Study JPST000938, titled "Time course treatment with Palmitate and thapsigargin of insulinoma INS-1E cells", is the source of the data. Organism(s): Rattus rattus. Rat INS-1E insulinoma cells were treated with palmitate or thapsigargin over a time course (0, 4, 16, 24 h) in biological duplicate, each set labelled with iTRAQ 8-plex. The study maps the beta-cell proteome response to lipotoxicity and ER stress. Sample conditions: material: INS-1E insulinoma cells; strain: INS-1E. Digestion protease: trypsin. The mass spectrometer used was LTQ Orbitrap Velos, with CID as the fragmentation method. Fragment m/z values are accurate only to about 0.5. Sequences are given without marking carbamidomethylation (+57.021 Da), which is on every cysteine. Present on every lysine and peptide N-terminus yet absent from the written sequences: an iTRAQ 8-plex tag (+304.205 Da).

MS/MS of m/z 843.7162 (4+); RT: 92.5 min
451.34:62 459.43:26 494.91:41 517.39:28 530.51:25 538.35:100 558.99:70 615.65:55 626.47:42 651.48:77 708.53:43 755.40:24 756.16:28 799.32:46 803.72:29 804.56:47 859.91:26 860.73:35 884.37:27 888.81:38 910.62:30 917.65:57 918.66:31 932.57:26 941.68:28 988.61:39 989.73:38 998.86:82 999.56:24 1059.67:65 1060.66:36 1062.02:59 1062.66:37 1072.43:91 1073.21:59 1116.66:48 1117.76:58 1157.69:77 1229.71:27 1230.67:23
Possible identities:
- LVSEAIAAGIFNDLGSGSNIDLCVISK [confident, 99%]
PTMs: only the fixed ones | Formula: C134[13C]14H247N37[15N]2O47S | Error: +2.6 ppm | Explained intensity: 65% | Bond coverage: 19 of 26 | Stretches of unproven order: L1-V2, S3-A5, G17-N19, D21-L22, C23-V24
Assigned peaks:
538.35,y2
1072.43,y17²⁺
998.86,y16²⁺
651.48,y3
1059.67,b8
451.34,y1
1117.76,b20²⁺
917.65,b6
1116.66,b9
804.56,b5
626.47,y8²⁺
988.61,b7
888.81,b15²⁺
1060.66,b8 iso1
918.66,b6 iso1
910.62,y5
803.72,b13²⁺
941.68,y15²⁺
517.39,b2
884.37,y14²⁺
1229.71,b10
459.43,b6²⁺
859.91,b14²⁺
530.51,b8²⁺
755.40,y11²⁺
1230.67,b10 iso1